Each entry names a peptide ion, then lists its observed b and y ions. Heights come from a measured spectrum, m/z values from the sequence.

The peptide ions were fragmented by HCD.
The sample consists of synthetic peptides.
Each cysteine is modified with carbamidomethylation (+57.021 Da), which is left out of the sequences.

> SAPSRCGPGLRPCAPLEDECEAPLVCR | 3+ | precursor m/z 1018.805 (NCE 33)
#1 (1658.751,5) "y14"
#2 (1587.714,16) "y13"
#3 (1396.657,8) "b13"
#4 (1377.577,13) "y11"
#5 (1360.633,4) "b25++"
#6 (1311.099,5) "b24++"
#7 (1278.577,7) "y22++"
#8 (1248.535,24) "y10"
#9 (1206.031,19) "b22++"
#10 (1198.561,13) "y21++"
#11 (1170.512,36) "b21++"
#12 (1170.051,13) "y20++"
#13 (1133.508,63) "y9"
#14 (1093.014,7) "y18++"
#15 (1025.975,21) "b19++"
#16 (1004.465,36) "y8"
#17 (983.473,16) "b10"
#18 (961.454,100) "b18++"
#19 (903.941,29) "b17++"
#20 (870.389,3) "b9"
#21 (844.435,15) "y7"
#22 (839.419,5) "b16++"
#23 (794.361,10) "y13++"
#24 (734.351,12) "b14++"
#25 (715.392,53) "y6"
#26 (698.832,7) "b13++"
#27 (659.293,5) "b6"
#28 (644.355,44) "y5"
#29 (570.291,30) "b11++"
#30 (499.262,14) "b5"
#31 (434.218,7) "y3"
#32 (335.150,17) "y2"
#33 (175.119,41) "y1"
#34 (159.076,8) "b2"

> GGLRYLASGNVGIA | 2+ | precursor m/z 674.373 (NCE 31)
#1 (1145.606,100) "b12"
#2 (1088.585,26) "b11"
#3 (989.516,57) "b10"
#4 (875.473,16) "b9"
#5 (818.452,12) "b8"
#6 (731.420,26) "b7"
#7 (660.383,14) "b6"
#8 (629.849,4) "b13++"
#9 (573.307,26) "b12++"
#10 (547.299,8) "b5"
#11 (544.796,20) "b11++"
#12 (495.262,25) "b10++"
#13 (384.235,5) "b4"
#14 (359.229,4) "y4"
#15 (260.160,8) "y3"
#16 (228.134,3) "b3"
#17 (203.139,19) "y2"

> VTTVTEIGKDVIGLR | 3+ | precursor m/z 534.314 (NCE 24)
#1 (857.520,3) "y8"
#2 (751.433,38) "y14++"
#3 (700.909,100) "y13++"
#4 (672.404,3) "y6"
#5 (650.385,14) "y12++"
#6 (600.851,19) "y11++"
#7 (557.377,1) "y5"
#8 (550.327,2) "y10++"
#9 (485.806,3) "y9++"
#10 (458.309,4) "y4"
#11 (429.264,2) "y8++"
#12 (345.224,3) "y3"
#13 (201.123,20) "b2"

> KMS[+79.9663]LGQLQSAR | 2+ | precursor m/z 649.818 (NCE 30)
#1 (1170.534,12) "y10"
#2 (1039.493,36) "y9"
#3 (966.448,6) "b8"
#4 (872.495,74) "y8"
#5 (838.389,7) "b7"
#6 (759.411,100) "y7"
#7 (725.305,6) "b6"
#8 (702.389,22) "y6"
#9 (597.247,3) "b5"
#10 (574.331,34) "y5"
#11 (461.247,28) "y4"
#12 (427.141,7) "b3"
#13 (333.188,22) "y3"
#14 (260.143,74) "b2"
#15 (246.156,7) "y2"
#16 (175.119,21) "y1"

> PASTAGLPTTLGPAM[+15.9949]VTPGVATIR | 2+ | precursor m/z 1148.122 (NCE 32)
#1 (1868.031,8) "y19"
#2 (1811.010,4) "y18"
#3 (1697.925,100) "y17"
#4 (1499.825,7) "y15"
#5 (1398.777,16) "y14"
#6 (1285.693,56) "y13"
#7 (1228.672,23) "y12"
#8 (1067.573,7) "b12"
#9 (913.547,7) "y9"
#10 (849.466,20) "y17++"
#11 (814.478,17) "y8"
#12 (750.416,5) "y15++"
#13 (713.430,42) "y7"
#14 (695.372,4) "b8"
#15 (598.320,31) "b7"
#16 (485.235,16) "b6"
#17 (460.288,8) "y4"
#18 (428.214,8) "b5"
#19 (357.177,6) "b4"
#20 (256.129,13) "b3"
#21 (175.119,10) "y1"
#22 (169.097,11) "b2"

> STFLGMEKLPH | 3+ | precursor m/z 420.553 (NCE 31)
#1 (924.497,8) "y8"
#2 (811.413,53) "y7"
#3 (754.392,8) "y6"
#4 (623.351,21) "y5"
#5 (586.810,4) "y10++"
#6 (536.286,32) "y9++"
#7 (494.309,18) "y4"
#8 (462.752,79) "y8++"
#9 (406.210,83) "y7++"
#10 (377.699,14) "y6++"
#11 (366.214,19) "y3"
#12 (336.155,2) "b3"
#13 (312.179,3) "y5++"
#14 (253.130,100) "y2"
#15 (247.658,2) "y4++"
#16 (189.087,43) "b2"
#17 (156.077,78) "y1"

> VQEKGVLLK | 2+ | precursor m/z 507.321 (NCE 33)
#1 (914.567,14) "y8"
#2 (867.530,8) "b8"
#3 (786.508,91) "y7"
#4 (754.446,30) "b7"
#5 (657.466,31) "y6"
#6 (641.362,25) "b6"
#7 (542.293,9) "b5"
#8 (529.371,35) "y5"
#9 (485.272,3) "b4"
#10 (472.349,4) "y4"
#11 (457.787,21) "y8++"
#12 (373.281,22) "y3"
#13 (357.177,11) "b3"
#14 (329.237,2) "y6++"
#15 (260.197,37) "y2"
#16 (228.134,57) "b2"
#17 (147.113,100) "y1"

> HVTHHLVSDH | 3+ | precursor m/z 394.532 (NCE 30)
#1 (707.347,26) "y6"
#2 (570.288,60) "y5"
#3 (522.765,18) "y9++"
#4 (513.759,14) "b9++"
#5 (475.241,61) "b4"
#6 (473.230,16) "y8++"
#7 (457.204,70) "y4"
#8 (422.707,14) "y7++"
#9 (363.196,30) "b6++"
#10 (358.136,51) "y3"
#11 (354.177,48) "y6++"
#12 (338.182,17) "b3"
#13 (306.654,48) "b5++"
#14 (271.104,23) "y2"
#15 (237.135,44) "b2"
#16 (156.077,100) "y1"

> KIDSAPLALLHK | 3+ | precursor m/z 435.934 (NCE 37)
#1 (796.456,2) "b8"
#2 (791.514,6) "y7"
#3 (725.419,6) "b7"
#4 (694.461,12) "y6"
#5 (612.335,5) "b6"
#6 (581.377,40) "y5"
#7 (515.282,100) "b5"
#8 (510.340,18) "y4"
#9 (475.295,1) "y9++"
#10 (444.245,11) "b4"
#11 (397.256,26) "y3"
#12 (396.261,9) "y7++"
#13 (357.213,8) "b3"
#14 (306.671,2) "b6++"
#15 (291.192,1) "y5++"
#16 (284.172,73) "y2"
#17 (255.674,2) "y4++"
#18 (242.186,2) "b2"
#19 (147.113,9) "y1"

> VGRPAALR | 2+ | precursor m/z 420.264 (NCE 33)
#1 (683.431,47) "y6"
#2 (665.409,27) "b7"
#3 (552.325,67) "b6"
#4 (527.330,10) "y5"
#5 (481.288,26) "b5"
#6 (430.277,3) "y4"
#7 (359.240,3) "y3"
#8 (342.219,6) "y6++"
#9 (313.198,7) "b3"
#10 (288.203,3) "y2"
#11 (276.666,2) "b6++"
#12 (264.169,3) "y5++"
#13 (241.148,2) "b5++"
#14 (175.119,100) "y1"